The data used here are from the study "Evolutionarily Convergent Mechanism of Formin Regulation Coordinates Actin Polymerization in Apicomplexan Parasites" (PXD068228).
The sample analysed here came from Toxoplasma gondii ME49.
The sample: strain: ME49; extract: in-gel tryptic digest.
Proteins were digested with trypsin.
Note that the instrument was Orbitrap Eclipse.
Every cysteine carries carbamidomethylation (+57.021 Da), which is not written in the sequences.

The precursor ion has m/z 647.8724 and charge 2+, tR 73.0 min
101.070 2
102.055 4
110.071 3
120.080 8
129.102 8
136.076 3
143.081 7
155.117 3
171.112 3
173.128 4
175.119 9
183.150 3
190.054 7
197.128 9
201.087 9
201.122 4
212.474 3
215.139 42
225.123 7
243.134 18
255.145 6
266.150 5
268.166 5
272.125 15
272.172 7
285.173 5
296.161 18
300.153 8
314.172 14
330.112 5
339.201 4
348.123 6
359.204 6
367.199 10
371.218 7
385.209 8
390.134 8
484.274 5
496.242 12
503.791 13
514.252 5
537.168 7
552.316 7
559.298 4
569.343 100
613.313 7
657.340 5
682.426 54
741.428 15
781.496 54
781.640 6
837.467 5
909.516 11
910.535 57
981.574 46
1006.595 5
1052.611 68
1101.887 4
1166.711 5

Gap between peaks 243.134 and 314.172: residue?
That is a gap of 71.038, so it matches alanine (A) (residue mass 71.037).

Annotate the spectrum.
{"569.343": "y(5)", "1052.611": "y(10)", "910.535": "y(8)", "682.426": "y(6)", "781.496": "y(7)", "981.574": "y(9)", "215.139": "a(2)", "296.161": "b(3)-18", "243.134": "b(2)", "272.125": "internal-AAE", "314.172": "b(3)", "496.242": "b(5)-18", "367.199": "b(4)-18", "201.087": "internal-AE", "175.119": "y(1)", "385.209": "b(4)", "272.172": "y(2)", "143.081": "internal-AA", "225.123": "b(2)-18", "552.316": "y(5)-17", "255.145": "y(2)-17", "359.204": "y(3)", "514.252": "b(5)", "201.122": "internal-IS", "102.055": "a(1)", "173.128": "internal-IS-28"}

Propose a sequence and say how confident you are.
EIAAEVLPISPR
Confidence in the match: 99%

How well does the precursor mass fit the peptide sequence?
Taking 647.8719 as the calculated m/z, the error equals +0.8 ppm.

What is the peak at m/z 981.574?
The peak at m/z 981.574 is the ion y(9), which here means the last 9 residues (AEVLPISPR), charge 1+.

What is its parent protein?
Fms-interacting protein (TGME49_229750, S8GB77), residues 126 to 137.